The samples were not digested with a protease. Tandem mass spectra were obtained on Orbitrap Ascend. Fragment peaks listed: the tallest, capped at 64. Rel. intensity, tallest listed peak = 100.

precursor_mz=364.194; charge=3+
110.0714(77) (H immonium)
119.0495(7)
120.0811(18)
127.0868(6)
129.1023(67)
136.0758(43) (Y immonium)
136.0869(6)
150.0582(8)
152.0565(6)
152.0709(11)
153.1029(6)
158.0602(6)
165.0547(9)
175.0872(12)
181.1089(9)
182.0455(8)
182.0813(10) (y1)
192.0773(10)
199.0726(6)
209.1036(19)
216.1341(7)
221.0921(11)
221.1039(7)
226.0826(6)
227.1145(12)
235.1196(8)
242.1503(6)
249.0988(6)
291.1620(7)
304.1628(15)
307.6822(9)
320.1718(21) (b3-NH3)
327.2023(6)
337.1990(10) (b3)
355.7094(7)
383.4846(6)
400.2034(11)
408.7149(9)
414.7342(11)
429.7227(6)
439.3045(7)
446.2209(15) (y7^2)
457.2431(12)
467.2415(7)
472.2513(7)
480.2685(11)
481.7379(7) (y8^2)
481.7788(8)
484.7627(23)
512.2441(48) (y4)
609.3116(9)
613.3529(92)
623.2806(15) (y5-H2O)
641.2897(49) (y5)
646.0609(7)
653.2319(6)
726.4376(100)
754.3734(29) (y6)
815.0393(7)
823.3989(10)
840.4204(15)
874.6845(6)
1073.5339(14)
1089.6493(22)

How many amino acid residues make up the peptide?
It contains 9 residues.

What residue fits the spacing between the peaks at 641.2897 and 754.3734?
With a residue mass of 113.0841, leucine or isoleucine (L/I) matches the gap of 113.0837.

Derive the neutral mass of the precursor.
From (m/z − 1.00728) × 3 we get 1089.560 Da.

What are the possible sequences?
KAHLESRSY
Posterior probability: 99%

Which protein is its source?
Serine/threonine-protein kinase PINK1, mitochondrial (PINK1, Q9BXM7), residues 458 to 466.

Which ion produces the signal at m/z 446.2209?
At m/z 446.2209: y7^2, corresponding to the last 7 residues (HLESRSY), charge 2+.

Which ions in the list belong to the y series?
y1, y4, y5, y6, y7 and y8.

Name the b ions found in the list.
b3.